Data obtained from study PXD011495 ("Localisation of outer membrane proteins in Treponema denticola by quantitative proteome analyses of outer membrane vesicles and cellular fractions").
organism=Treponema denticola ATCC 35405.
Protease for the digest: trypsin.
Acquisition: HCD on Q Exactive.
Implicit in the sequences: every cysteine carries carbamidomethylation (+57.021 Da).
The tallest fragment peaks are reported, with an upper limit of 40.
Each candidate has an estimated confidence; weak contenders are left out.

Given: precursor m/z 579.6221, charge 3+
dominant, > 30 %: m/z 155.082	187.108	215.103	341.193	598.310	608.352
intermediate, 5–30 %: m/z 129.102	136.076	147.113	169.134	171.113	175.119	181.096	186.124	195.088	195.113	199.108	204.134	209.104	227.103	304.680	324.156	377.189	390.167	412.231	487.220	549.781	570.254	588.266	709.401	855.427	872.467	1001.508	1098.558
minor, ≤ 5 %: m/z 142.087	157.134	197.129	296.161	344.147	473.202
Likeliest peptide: AE[Methyl]EPTPPEYTPVAHGK
Confidence: 0.85
Also possible: none of these - 0.15
Modifications: methylation on E2
Chemical formula: C78H117N19O26
Calculated mass: 1735.8417 Da
Precursor mass error: +1.6 ppm
Share of listed intensity explained: 86%
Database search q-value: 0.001
Observed mass: 1735.844 Da
Identified fragments: y1-H2O at 129.102; immonium Y at 136.076; y1 at 147.113; internal PV-CO at 169.134; internal VA at 171.113; internal PT-H2O at 181.096; y2-H2O at 186.124; a2 at 187.108; internal HG at 195.088; internal PP at 195.113; internal PV at 197.129; internal PT at 199.108; y2 at 204.134; internal AH at 209.104; b2 at 215.103; internal EP at 227.103; internal PTP at 296.161; y6++ at 304.680; internal PPE at 324.156; y3 at 341.193; b3 at 344.147; internal PEY at 390.167; y4 at 412.231; internal PPEY at 487.220; y10++ at 549.781; internal PPEYT at 588.266; y11++ at 598.310; y6 at 608.352; y7 at 709.401; y8 at 872.467; y9 at 1001.508; y10 at 1098.558